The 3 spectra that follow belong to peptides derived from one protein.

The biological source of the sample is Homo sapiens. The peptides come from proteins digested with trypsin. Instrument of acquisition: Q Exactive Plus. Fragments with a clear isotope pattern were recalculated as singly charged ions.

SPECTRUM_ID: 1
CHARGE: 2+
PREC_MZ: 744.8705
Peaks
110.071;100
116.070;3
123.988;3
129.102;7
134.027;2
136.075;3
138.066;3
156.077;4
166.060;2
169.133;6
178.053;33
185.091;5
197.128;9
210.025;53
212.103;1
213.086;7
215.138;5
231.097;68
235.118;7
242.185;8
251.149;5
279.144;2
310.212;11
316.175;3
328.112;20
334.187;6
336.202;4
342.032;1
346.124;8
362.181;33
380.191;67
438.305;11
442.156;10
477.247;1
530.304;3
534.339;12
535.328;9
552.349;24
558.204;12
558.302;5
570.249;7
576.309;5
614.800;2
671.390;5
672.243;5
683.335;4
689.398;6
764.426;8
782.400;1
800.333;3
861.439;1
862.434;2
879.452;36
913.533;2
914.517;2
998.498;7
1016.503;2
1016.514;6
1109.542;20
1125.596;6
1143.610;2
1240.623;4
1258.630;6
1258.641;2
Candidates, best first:
  ELHPVLKNPDDPD | very high, 99%
Labelled peaks: y2 231.097; y3 346.124; y5 558.204; y6 672.243; y7 800.333; y10 1109.542; b3 380.191; b4 477.247; b5 576.309; b6 689.398; b10 1143.610; b11 1258.641; y2-H2O 213.086; y3-H2O 328.112; y11-H2O^2 614.800; b3-H2O 362.181; b5-H2O 558.302; b6-H2O 671.390; b6-H2O^2 336.202; b8-H2O 913.533; b8-NH3 914.517; b10-H2O 1125.596; b11-H2O 1240.623; a2 215.138; int. PV-CO 169.133; int. PV 197.128; int. NP 212.103; int. HP 235.118; int. LK 242.185; int. LH 251.149; int. PVL 310.212; int. HPV 334.187; int. PVLK 438.305; int. NPDD 442.156; int. PVLKN 552.349; imm H 110.071

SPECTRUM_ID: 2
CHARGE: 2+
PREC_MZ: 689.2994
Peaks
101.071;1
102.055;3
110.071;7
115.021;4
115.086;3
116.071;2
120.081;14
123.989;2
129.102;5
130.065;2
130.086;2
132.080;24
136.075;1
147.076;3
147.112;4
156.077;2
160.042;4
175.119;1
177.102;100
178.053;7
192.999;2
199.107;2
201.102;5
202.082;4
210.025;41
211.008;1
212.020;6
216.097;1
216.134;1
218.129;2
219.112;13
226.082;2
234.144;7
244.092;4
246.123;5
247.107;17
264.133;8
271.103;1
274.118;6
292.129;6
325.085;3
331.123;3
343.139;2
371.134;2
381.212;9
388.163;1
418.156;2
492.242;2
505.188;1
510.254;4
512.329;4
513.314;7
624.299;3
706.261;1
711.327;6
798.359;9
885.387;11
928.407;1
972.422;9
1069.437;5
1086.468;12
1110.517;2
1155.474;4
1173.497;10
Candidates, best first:
  (cam)-FSNSSSSNEFSK | high, 85%
Labelled peaks: y1 147.112; y2 234.144; y3 381.212; y4 510.254; y5 624.299; y6 711.327; y7 798.359; y8 885.387; y9 972.422; y10 1086.468; y11 1173.497; b2 292.129; y1-H2O 129.102; y1-NH3 130.086; y2-H2O 216.134; y4-H2O 492.242; y10-NH3 1069.437; b2-H2O 274.118; b3-H2O 388.163; a1 177.102; a2 264.133; int. SN 202.082; int. NE-CO 216.097; int. NE-H2O 226.082; int. NE 244.092; int. SNE 331.123; int. SSNE 418.156; imm E 102.055; imm F 120.081

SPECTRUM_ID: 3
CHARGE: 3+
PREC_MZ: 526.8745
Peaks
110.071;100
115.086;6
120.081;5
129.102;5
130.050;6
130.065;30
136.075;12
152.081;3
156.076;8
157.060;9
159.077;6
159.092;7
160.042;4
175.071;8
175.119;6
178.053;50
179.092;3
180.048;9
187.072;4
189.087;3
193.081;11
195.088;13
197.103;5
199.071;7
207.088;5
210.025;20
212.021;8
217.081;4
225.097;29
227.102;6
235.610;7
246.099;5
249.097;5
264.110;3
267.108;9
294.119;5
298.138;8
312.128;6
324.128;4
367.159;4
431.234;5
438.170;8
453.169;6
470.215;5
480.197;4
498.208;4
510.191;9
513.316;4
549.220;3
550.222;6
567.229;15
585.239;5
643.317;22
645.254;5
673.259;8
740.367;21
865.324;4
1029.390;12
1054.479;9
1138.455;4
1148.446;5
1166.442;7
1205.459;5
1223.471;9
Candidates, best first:
  HSSWSEGEEHGYSS | very high, 99%
Labelled peaks: y2 193.081; y5 550.222; y8 865.324; b2 225.097; b3 312.128; b4 498.208; b5 585.239; b9 1029.390; b10 1166.442; b11 1223.471; y2-H2O 175.071; b2-H2O 207.088; b3-H2O 294.119; b4-H2O 480.197; b5-H2O 567.229; b10-H2O 1148.446; b11-H2O 1205.459; a2 197.103; a4 470.215; a10 1138.455; int. EG-CO 159.077; int. EG 187.072; int. SE-CO 189.087; int. HG 195.088; int. SE-H2O 199.071; int. SE 217.081; int. EH-H2O 249.097; int. EH 267.108; int. EHG 324.128; int. GEEH 453.169; imm H 110.071; imm Y 136.075; imm W 159.092

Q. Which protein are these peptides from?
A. Filaggrin-2 (FLG2, Q5D862).